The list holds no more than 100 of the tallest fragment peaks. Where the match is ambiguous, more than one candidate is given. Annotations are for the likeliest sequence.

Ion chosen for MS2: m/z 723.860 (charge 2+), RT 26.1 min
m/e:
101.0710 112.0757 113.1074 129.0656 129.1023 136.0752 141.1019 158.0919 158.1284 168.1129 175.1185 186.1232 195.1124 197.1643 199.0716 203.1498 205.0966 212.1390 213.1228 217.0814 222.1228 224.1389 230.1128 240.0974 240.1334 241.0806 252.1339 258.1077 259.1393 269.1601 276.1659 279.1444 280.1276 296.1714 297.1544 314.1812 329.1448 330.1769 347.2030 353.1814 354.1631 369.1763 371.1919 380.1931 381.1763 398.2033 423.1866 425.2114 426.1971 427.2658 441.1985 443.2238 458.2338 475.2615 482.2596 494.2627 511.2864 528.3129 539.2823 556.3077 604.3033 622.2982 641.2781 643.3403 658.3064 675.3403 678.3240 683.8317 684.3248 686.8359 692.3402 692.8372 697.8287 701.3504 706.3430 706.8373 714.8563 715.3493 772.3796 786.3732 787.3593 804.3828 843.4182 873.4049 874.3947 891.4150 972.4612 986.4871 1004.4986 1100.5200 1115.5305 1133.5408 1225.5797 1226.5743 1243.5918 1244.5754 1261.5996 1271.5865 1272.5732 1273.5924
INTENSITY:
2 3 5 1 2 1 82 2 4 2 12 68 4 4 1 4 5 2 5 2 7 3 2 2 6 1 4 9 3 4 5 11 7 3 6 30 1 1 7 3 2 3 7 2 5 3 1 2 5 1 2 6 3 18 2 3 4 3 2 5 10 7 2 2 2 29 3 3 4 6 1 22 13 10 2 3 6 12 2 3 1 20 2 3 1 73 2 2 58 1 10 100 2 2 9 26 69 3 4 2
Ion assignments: y1 at 175.1185, y2 at 276.1659, y3 at 347.2030, y4 at 475.2615, y5 at 604.3033, y6 at 675.3403, y7 at 804.3828, y8 at 891.4150, y9 at 1004.4986, y10 at 1133.5408, y11 at 1261.5996, b1 at 186.1232, b2 at 314.1812, b3 at 443.2238, b4 at 556.3077, b5 at 643.3403, b6 at 772.3796, b7 at 843.4182, b8 at 972.4612, b9 at 1100.5200, y1-NH3 at 158.0919, y2-NH3 at 259.1393, y3-NH3 at 330.1769, y4-NH3 at 458.2338, y7-H2O at 786.3732, y7-NH3 at 787.3593, y8-H2O at 873.4049, y8-NH3 at 874.3947, y9-H2O at 986.4871, y10-H2O at 1115.5305, y11-H2O at 1243.5918, y11-NH3 at 1244.5754, y11-H2O(2+) at 622.2982, b2-H2O at 296.1714, b2-NH3 at 297.1544, b3-H2O at 425.2114, b3-NH3 at 426.1971, b4-NH3 at 539.2823, a1 at 158.1284, a4 at 528.3129, precursor-H2O(2+) at 714.8563, precursor-NH3(2+) at 715.3493, int. SE-H2O at 199.0716, int. SE at 217.0814, int. QE-CO at 230.1128, int. QE-H2O at 240.0974, int. QE at 258.1077, int. AEQ at 329.1448, int. QEL-H2O at 353.1814, int. QEL at 371.1919, imm Q at 101.0710
Rank 1: [Carbamidomethyl]-KQELSEAEQATR (probable)
Modifications: carbamidomethylation on the N-terminus; Elemental formula: C58H99N19O24; Theoretical neutral mass: 1445.7110 Da; Bond coverage: 11 of 11; Species: Homo sapiens; Stretches of unproven order: none

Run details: Sampled organism(s): Homo sapiens. Experimental condition: material: brain tumor tissue lysate; treatment: immunoprecipitation with anti-ANXA2 antibody; extract: ANXA2 immunoprecipitate, SDS-PAGE separated. Digestion enzyme: trypsin. Instrument: Q Exactive, HCD.